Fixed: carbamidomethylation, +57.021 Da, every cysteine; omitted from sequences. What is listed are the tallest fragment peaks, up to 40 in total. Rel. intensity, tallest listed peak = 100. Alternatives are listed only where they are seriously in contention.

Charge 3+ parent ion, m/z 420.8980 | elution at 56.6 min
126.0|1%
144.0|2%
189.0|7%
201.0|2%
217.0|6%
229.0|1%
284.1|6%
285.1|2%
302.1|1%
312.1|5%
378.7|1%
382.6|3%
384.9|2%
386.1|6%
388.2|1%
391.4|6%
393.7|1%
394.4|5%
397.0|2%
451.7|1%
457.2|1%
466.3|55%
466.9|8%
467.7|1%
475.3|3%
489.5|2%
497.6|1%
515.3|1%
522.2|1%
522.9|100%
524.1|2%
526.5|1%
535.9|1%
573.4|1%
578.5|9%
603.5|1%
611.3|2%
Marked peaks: 475.3 is y(4), 466.3 is y(8)++, 522.9 is y(9)++ +I, 217.0 is b(2) +DT, 312.1 is b(3)-H2O, 189.0 is a(2)
Call: DTIDNVKSKIQ
Estimated probability: 0.99
PTMs: none | Chemical formula: C53H93N15O20 | Error: +0.0 ppm | Matched intensity: 69% | Bond coverage: 3 of 10

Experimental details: Sample: Schizosaccharomyces pombe OY26. The study compares proteases alternative to trypsin (elastase, AspN, GluC, chymotrypsin, proteinase K), alone or in sequential digestion with trypsin, for protein identification and sequence coverage in fission yeast whole cell lysates. The runs deposited here are replicate digests of one lysate with AspN or GluC. Conditions of this sample: strain: oy26; material: whole cell lysate; extract: in-gel digest with AspN. Proteins were cut into peptides with Asp-N. Precursors were fragmented using CID; instrument: LTQ Orbitrap Elite. Fragment m/z values are accurate only to about 0.5.